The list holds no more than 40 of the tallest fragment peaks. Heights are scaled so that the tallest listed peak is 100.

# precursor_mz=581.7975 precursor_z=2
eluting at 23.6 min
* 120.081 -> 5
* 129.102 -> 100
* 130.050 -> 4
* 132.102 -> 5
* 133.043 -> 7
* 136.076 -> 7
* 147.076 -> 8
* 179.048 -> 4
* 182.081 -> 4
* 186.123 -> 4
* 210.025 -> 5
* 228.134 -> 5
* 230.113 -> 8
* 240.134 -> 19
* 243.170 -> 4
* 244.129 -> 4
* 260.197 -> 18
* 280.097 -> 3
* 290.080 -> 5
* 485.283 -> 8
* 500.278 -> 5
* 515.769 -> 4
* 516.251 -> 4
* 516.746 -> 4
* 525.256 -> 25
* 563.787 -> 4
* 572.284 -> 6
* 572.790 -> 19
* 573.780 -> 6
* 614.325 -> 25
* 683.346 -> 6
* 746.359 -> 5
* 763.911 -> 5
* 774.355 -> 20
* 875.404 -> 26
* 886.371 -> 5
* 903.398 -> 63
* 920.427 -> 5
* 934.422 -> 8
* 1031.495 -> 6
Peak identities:
mz,ion
132.10,y1+
133.04,imm C(cam)
243.17,y2-NH3+
260.20,y2+
290.08,int(EC(cam))
485.28,b4+
516.25,b8++
572.79,precursor-H2O++
614.33,b5+
746.36,a6+
774.36,b6+
875.40,a7+
886.37,b7-NH3+
903.40,b7+
1031.50,b8+
Top hit: RLSQEC(cam)EKL
Reliability: confident, 99%
Could also be: none close
Mods: carbamidomethylation on C6
Error: -0.7 ppm
Share of listed intensity explained: 46%
Bond coverage: 5 of 8
Protein match: Heat shock 70 kDa protein 4 (HSPA4, P34932)
Protein positions: 265-273
Stretches of unproven order: R1-Q4

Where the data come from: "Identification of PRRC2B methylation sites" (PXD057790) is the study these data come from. Derived from Homo sapiens. The sample: strain: HEK 293T; extract: chymotrypsin digest. The sample was digested using chymotrypsin. Run on Q Exactive, fragmented with HCD.